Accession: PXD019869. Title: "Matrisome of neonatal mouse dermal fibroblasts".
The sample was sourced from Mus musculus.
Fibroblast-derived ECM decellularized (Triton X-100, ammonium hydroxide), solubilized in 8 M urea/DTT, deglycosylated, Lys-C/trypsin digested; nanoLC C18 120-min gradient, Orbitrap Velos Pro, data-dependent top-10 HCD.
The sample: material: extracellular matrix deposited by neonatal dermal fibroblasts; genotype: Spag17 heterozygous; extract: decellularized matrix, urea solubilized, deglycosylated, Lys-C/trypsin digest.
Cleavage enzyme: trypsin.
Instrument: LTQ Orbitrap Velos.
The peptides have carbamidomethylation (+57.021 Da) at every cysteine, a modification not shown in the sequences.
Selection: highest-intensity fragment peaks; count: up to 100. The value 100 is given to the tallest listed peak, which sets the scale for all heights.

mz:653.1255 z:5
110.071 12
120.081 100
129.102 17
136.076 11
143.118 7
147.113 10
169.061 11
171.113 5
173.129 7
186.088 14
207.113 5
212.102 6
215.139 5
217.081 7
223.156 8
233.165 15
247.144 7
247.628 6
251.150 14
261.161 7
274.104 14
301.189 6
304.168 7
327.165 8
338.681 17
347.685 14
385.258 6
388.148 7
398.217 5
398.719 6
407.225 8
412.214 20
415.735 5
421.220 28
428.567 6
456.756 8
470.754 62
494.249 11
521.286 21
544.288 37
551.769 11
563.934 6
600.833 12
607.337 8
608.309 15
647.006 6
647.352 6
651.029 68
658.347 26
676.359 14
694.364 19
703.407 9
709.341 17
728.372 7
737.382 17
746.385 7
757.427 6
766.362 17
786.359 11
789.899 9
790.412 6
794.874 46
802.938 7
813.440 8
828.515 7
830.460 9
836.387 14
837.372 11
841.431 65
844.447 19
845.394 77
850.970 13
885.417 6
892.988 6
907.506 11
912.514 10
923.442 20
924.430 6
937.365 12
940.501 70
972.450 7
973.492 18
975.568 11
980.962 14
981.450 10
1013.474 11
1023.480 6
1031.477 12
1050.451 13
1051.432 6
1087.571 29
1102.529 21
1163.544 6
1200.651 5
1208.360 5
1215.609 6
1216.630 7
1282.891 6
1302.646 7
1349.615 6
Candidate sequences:
* RHAELSFVFLTDGVTGNDSLEESVHSMRK (near certain)
Modifications: none
Elemental formula: C140H221N41O47S
Calculated mass: 3260.5884 Da
Precursor error: +0.8 ppm
Matched intensity: 70%
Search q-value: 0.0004
From protein: Collagen alpha-2(VI) chain (Col6a2, Q02788)
Position in protein: 953-981
Protein's organism: Mus musculus
Peak identities:
imm. H	110.071
imm. F	120.081
y1-18	129.102
y1	147.113
internal LT	215.139
internal TD	217.081
internal FL-28	233.165
internal FV	247.144
b4^2	247.628
internal FL	261.161
internal TDG	274.104
b5^2	304.168
b6-18^2	338.681
b6^2	347.685
internal TGND	388.148
b7-18^2	412.214
b7^2	421.220
b8^2	470.754
b4	494.249
y4	521.286
b9^2	544.288
y9^2	551.769
y15^3	563.934
b10^2	600.833
b5	607.337
y10^2	608.309
y5	658.347
b6-18	676.359
b6	694.364
y12^2	709.341
b13-18^2	728.372
b13^2	737.382
y13^2	766.362
y14-17^2	786.359
y14^2	794.874
a7	813.440
y15-18^2	836.387
b7	841.431
y7	844.447
y15^2	845.394
y17^2	923.442
b8	940.501
y18-17^2	972.450
y8	973.492
y18^2	980.962
y19^2	1031.477
b9	1087.571
y9	1102.529
b10	1200.651
y10	1215.609
y11	1302.646